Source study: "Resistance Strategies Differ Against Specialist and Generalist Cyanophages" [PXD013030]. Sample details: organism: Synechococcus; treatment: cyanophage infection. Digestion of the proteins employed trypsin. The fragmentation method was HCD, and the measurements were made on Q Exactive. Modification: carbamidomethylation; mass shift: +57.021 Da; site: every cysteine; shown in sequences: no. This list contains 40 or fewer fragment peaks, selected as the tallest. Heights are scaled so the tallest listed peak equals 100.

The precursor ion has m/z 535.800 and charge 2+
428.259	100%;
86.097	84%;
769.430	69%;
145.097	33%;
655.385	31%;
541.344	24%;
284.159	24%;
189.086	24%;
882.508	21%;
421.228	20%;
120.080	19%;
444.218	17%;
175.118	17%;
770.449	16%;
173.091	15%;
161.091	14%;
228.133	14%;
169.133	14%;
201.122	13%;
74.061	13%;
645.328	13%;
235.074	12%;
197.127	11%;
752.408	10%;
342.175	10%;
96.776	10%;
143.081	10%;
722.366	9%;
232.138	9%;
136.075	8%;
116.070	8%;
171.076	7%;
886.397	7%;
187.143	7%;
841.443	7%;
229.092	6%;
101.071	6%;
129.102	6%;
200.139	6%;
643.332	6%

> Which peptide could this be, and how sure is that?
STINNLPVGR
Confidence: firm

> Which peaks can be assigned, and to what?
y1 at 175.118; y2 at 232.138; y4 at 428.259; y5 at 541.344; y6 at 655.385; y7 at 769.430; y8 at 882.508; b2 at 189.086; b6 at 643.332; y7-NH3 at 752.408; b2-H2O at 171.076; b3-H2O at 284.159; a2 at 161.091; internal PV-CO at 169.133; internal PV at 197.127; internal IN-CO at 200.139; internal IN at 228.133; internal NN at 229.092; internal INN at 342.175; imm(T) at 74.061; imm(L/I) at 86.097

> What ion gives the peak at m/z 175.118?
At m/z 175.118: y1, corresponding to the last residue (R), charge 1+.

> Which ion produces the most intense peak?
The peak at m/z 428.259 comes from y4, that is, the last 4 residues (PVGR), charge 1+.

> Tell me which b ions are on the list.
b2 and b6.

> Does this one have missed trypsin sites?
There are none.